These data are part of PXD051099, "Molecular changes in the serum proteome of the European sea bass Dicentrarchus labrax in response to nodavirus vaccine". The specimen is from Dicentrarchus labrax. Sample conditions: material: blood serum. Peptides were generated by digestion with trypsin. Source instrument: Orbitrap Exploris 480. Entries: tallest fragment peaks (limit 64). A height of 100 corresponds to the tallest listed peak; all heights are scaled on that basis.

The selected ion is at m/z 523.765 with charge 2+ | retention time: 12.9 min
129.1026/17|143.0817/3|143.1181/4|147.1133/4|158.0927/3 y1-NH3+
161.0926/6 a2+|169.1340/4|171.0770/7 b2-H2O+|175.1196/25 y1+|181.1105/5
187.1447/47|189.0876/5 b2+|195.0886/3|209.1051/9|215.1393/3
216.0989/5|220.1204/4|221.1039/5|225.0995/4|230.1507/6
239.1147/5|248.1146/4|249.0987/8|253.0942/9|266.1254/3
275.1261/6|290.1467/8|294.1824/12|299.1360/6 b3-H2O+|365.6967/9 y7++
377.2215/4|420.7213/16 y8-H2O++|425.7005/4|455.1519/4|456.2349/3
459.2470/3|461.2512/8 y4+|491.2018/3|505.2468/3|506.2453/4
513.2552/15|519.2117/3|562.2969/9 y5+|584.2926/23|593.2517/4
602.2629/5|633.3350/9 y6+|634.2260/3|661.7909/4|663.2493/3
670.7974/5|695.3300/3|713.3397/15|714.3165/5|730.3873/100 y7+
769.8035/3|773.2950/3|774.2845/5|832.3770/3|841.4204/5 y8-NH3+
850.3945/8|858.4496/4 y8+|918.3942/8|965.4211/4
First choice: TSQPATGTQR
Conf.: 99%
Modified residues: none
Formula: C41H71N15O17
Calculated monoisotopic mass: 1045.5152 Da
Bonds covered: 6 of 9
Source protein: Fibronectin (fn1b, A0A8C4NUH6)
Order not fixed by the main ion series: T1-S2, G7-Q9